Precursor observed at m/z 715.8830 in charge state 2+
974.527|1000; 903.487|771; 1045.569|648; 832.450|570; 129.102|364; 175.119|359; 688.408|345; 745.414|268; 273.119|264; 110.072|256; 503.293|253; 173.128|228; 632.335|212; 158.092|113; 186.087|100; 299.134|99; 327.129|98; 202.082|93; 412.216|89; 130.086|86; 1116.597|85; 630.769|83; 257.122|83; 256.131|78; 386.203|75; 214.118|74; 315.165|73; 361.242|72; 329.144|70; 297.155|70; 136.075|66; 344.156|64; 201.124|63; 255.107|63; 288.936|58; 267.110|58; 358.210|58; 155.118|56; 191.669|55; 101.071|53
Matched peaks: 175.119 is y1, 503.293 is y4, 632.335 is y5, 745.414 is y6, 832.450 is y7, 903.487 is y8, 974.527 is y9, 1045.569 is y10, 1116.597 is y11, 201.124 is b2, 315.165 is b3, 386.203 is b4, 158.092 is y1-NH3, 297.155 is b3-H2O, 173.128 is a2, 358.210 is a4, 186.087 is internal NA, 202.082 is internal SN, 214.118 is internal AAA, 255.107 is internal SNA-H2O, 257.122 is internal NAA, 273.119 is internal SNA, 344.156 is internal SNAA
Putative peptide: ISNAAAASIETINR (99%)
Formula: C59H103N19O22 | Calculated mass: 1429.7525 Da | Explained intensity: 74% | Cleavages seen: 10 of 13 | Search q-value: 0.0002 | Source protein: Protein translocase subunit SecD (secD, A0A1I7NEF8) | Residues the ladder does not order: I1-S2, T11-N13

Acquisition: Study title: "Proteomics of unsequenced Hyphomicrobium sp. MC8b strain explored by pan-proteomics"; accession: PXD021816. Sample origin: Hyphomicrobium sp. MC8b. Recorded for this sample: strain: MC8b; material: cells; medium: mineral minimal medium; time: exponential phase; genome: PRJEB40967. Digestion enzyme: trypsin. Which instrument? Q Exactive HF.